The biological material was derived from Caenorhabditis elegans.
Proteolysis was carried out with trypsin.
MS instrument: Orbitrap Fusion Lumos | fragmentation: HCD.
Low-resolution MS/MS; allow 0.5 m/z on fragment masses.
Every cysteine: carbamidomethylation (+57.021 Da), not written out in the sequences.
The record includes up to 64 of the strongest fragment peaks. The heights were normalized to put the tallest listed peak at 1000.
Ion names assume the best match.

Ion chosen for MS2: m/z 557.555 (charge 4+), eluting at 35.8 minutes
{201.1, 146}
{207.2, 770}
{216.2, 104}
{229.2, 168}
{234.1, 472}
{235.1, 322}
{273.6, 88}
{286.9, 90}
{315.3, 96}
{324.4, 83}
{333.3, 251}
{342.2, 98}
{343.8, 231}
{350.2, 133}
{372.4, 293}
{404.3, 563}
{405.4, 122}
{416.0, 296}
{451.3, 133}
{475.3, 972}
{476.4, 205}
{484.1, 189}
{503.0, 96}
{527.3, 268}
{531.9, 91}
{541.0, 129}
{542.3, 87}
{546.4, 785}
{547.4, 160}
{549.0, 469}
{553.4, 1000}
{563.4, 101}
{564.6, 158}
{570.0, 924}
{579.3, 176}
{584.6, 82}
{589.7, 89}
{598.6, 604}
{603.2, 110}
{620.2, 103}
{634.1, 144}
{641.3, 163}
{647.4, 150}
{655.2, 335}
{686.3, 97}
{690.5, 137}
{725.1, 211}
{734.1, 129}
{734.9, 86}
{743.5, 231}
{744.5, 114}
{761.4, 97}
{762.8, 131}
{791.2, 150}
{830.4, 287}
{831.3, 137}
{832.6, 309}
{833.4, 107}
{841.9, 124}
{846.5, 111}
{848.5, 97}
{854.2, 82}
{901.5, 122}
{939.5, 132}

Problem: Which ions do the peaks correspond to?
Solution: 234.1: y(2); 333.3: y(3); 404.3: y(4); 475.3: y(5); 546.4: y(6); 647.4: y(7); 761.4: y(9); 848.5: y(10); 350.2: b(3); 579.3: b(5); 541.0: b(9)²⁺; 598.6: b(10)²⁺; 655.2: b(11)²⁺; 690.5: b(12)²⁺; 734.1: b(13)²⁺; 791.2: b(15)²⁺; 216.2: y(2)-H2O; 315.3: y(3)-H2O; 743.5: y(9)-H2O; 830.4: y(10)-H2O; 725.1: b(13)-H2O²⁺; 832.6: b(16)-H2O²⁺; 207.2: a(2); 451.3: b(4) or y(11)-H2O²⁺; 553.4: parent-H2O⁴⁺; 405.4: y(4) M+1; 476.4: y(5) M+1; 547.4: y(6) M+1; 831.3: y(10)-H2O M+1

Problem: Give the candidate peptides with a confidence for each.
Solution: SFDTKKFLIDLASGGTAAAVSK 0.99